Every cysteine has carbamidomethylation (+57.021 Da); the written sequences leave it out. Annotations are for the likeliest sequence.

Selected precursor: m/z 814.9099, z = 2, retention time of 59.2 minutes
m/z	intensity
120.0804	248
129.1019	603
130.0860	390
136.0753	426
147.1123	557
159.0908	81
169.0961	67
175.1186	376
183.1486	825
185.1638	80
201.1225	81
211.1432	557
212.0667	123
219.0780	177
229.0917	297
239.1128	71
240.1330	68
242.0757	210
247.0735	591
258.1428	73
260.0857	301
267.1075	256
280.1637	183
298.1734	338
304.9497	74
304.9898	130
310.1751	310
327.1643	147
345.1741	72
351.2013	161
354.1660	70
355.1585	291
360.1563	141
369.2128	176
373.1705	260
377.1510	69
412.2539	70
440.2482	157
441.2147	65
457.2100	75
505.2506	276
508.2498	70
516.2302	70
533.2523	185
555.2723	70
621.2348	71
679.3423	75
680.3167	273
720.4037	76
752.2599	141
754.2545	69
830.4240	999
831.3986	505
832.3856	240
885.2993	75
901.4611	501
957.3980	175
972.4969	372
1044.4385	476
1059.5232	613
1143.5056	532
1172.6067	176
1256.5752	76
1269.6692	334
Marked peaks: 129.1019 = y1-H2O | 130.0860 = y1-NH3 | 147.1123 = y1 | 219.0780 = a2 | 240.1330 = int AAP | 247.0735 = b2 | 258.1428 = y2-H2O | 280.1637 = int PLS-H2O | 298.1734 = int PLS | 327.1643 = int SAAP | 360.1563 = b3 | 369.2128 = int PLSA | 440.2482 = int PLSAA | 457.2100 = b4 | 516.2302 = y4-NH3 | 533.2523 = y4 | 555.2723 = int PTVQE | 830.4240 = y7 | 901.4611 = y8 | 972.4969 = y9 | 1059.5232 = y10 | 1172.6067 = y11 | 1269.6692 = y12
Call: MDLPLSAAPTVQEEK
Probability correct: 99%
Error: -4.6 ppm
Matched intensity: 45%
Taxon: Mus musculus
Residues the ladder does not order: M1-D2, P9-V11, Q12-E14

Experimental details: Species sampled: Mus musculus. Recorded for this sample: material: male germ cells; fraction: fraction 1. The peptides come from proteins digested with trypsin. Mass spectrometer Q Exactive HF, fragmentation HCD.